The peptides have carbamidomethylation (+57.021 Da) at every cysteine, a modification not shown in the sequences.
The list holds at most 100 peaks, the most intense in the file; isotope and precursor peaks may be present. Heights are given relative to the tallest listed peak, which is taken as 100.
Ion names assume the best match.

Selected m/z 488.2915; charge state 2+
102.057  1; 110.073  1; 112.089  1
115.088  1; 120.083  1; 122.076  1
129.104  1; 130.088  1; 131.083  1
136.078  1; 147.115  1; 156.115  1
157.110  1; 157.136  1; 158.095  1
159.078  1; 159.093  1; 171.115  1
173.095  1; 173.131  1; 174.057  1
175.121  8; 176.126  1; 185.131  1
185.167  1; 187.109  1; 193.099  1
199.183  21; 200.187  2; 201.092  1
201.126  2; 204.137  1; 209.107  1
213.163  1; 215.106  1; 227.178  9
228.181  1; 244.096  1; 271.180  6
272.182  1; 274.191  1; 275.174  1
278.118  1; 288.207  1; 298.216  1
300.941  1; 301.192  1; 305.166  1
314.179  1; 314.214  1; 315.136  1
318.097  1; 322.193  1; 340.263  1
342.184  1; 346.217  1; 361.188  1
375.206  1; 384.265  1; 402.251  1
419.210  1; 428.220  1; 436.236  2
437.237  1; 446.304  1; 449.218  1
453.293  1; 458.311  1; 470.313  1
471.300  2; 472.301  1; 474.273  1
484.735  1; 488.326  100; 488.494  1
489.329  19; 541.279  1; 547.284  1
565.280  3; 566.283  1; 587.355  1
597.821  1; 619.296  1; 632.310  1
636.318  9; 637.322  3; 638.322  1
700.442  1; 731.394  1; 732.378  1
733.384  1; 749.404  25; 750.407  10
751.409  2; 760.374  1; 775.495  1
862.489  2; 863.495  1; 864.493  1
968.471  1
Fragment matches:
175.121 → y1
322.193 → y2
436.236 → y3
565.280 → y4
636.318 → y5
749.404 → y6
375.206 → y6^2
862.489 → y7
227.178 → b2
340.263 → b3
157.110 → y1-H2O
158.095 → y1-NH3
305.166 → y2-NH3
419.210 → y3-NH3
619.296 → y5-NH3
731.394 → y6-H2O
732.378 → y6-NH3
199.183 → a2
157.136 → int. LA-CO
173.095 → int. AE-CO
185.131 → int. LA
201.092 → int. AE
244.096 → int. EN
298.216 → int. ILA
315.136 → int. AEN
428.220 → int. LAEN
102.057 → E immonium
112.089 → R-NH3 immonium
120.083 → F immonium
176.126 → y1+i
200.187 → a2+i
228.181 → b2+i
437.237 → y3+i
566.283 → y4+i
637.322 → y5+i
638.322 → y5+2i
733.384 → y6-NH3+i
750.407 → y6+i
751.409 → y6+2i
863.495 → y7+i
864.493 → y7+2i
What it could be: {"IILAENFR": "99%"}
Molecular formula: C45H74N12O12
Calculated mass: 974.5549 Da
Matched intensity: 43%
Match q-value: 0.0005
Stretches of unproven order: none
Probable second peptide in the scan: YNLLIGER [z=2] - b2 278.118, y3 361.188, y4 474.273, y5 587.355, y6 700.442

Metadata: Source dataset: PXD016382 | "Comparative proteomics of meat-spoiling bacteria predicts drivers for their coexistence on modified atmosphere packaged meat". The sample: material: bacterial cells; medium: meat simulation medium; time: exponential growth phase. Digestion enzyme: trypsin. The measurements used Q Exactive HF-X as the mass spectrometer and HCD for fragmentation.